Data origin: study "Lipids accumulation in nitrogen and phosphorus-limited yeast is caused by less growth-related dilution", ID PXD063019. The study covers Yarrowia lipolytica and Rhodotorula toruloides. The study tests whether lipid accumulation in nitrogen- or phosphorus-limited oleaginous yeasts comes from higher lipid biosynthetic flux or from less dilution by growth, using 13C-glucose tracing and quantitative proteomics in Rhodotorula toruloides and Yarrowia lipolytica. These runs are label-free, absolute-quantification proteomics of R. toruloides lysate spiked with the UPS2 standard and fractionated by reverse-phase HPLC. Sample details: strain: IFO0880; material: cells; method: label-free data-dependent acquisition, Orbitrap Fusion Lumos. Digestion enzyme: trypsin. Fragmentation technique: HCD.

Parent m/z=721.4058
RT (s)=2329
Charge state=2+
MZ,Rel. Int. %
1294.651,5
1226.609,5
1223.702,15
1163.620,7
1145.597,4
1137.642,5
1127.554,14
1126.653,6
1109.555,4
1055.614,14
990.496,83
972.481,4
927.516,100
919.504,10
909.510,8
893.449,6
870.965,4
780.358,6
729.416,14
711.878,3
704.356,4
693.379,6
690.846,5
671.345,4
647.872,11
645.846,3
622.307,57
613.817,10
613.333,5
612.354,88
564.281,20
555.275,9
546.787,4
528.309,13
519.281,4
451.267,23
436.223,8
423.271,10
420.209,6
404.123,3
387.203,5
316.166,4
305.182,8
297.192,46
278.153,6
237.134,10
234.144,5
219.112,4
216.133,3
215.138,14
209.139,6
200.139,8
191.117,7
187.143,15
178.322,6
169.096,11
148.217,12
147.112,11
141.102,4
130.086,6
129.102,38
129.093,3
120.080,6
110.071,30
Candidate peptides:
- FAPAKPTPIVDASK 99%
Chemical formula: C67H108N16O19 | Error: -0.4 ppm | Share of listed intensity explained: 48% | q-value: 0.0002 | Residues whose order the peaks leave open: P8-I9
Assignments: 120.080 is imm(F) | 129.102 is y1-H2O | 130.086 is y1-NH3 | 147.112 is y1 | 191.117 is a2 | 216.133 is y2-H2O | 219.112 is b2 | 234.144 is y2 | 297.192 is internal PAK | 305.182 is y3 | 316.166 is b3 | 387.203 is b4 | 420.209 is y4 | 519.281 is y5 | 528.309 is y10²⁺ | 612.354 is b6 | 647.872 is y13²⁺ | 729.416 is y7 | 909.510 is y9-H2O | 927.516 is y9 | 1055.614 is y10 | 1126.653 is y11 | 1137.642 is b11 | 1223.702 is y12
Further peaks fit a co-eluting peptide: TIVHPLNTESAMK/2 at m/z 720.88, with 215.138 is b2 | 278.153 is y2 | 436.223 is y4 | 451.267 is b4 | 780.358 is y7 | 990.496 is y9 | 1127.554 is y10 | 1294.651 is b12